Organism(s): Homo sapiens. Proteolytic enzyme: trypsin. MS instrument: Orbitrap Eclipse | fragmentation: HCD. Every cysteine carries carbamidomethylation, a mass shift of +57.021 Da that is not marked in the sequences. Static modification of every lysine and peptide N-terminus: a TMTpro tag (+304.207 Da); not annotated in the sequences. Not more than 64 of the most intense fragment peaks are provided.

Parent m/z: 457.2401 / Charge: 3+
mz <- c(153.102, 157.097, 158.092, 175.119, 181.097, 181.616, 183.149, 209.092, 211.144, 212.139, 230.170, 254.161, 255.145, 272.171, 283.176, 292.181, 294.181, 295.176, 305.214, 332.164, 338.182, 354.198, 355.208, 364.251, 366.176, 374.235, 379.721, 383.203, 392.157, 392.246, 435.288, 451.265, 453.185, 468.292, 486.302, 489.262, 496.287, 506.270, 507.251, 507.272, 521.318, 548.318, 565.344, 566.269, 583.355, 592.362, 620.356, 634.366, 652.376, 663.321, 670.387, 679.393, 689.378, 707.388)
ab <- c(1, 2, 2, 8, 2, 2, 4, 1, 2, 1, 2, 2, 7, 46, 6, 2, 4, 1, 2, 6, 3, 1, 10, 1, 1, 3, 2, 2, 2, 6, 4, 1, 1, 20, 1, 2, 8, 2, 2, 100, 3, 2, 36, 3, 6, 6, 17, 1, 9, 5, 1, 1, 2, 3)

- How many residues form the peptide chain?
  It contains 9 residues.

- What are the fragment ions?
  507.27 (b2) | 272.17 (y2) | 565.34 (y5-H3PO4) | 468.29 (y4-H3PO4) | 620.36 (b3) | 355.21 (y3-H3PO4) | 652.38 (y6-H3PO4) | 175.12 (y1) | 255.15 (y2-NH3) | 283.18 (y5-H3PO4 2+) | 332.16 (y5 2+) | 592.36 (a3) | 392.25 (b1) | 663.32 (y5) | 183.15 (int PL-CO) | 707.39 (b4) | 566.27 (y4) | 689.38 (b4-H2O) | 211.14 (int PL) | 489.26 (b2-H2O) | 392.16 (int PLT(ph)) | 254.16 (y2-H2O) | 305.21 (cleaved tag) | 158.09 (y1-NH3) | 453.19 (y3) | 679.39 (a4) | 364.25 (a1)

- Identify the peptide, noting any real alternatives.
  SDISPLT(ph)PR
Posterior probability: 0.99

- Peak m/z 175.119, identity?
  At m/z 175.119: y1, corresponding to the last residue (R), charge 1+.

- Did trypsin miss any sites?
  Zero.

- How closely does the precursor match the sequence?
  The error is +0.7 ppm relative to the theoretical m/z of 457.2398.